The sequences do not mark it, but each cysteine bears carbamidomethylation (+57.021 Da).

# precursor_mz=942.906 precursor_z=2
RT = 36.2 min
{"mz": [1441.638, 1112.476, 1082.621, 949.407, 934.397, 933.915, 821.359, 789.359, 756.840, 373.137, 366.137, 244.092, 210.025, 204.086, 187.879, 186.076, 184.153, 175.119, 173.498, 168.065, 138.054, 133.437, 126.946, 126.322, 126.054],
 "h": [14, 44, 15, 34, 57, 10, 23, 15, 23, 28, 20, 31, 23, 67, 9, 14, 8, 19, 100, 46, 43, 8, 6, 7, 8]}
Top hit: NEEASNKYCQEELDR (firm, 99%)
Intensity explained: 44%; Order not shown by the fragments: N1-E2, S5-K7, Q10-D14
Peak identities: 175.12 -> y1 | 789.36 -> y6 | 949.41 -> y7 | 1112.48 -> y8 | 1441.64 -> y11 | 756.84 -> y12++ | 821.36 -> y13++ | 244.09 -> b2 | 373.14 -> b3 | 933.92 -> p-H2O++ | 934.40 -> p-NH3++

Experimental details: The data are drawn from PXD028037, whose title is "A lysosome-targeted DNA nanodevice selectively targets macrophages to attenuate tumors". The sample was taken from Mus musculus. Digestion was done with trypsin. Data were collected with HCD fragmentation on Orbitrap Fusion Lumos.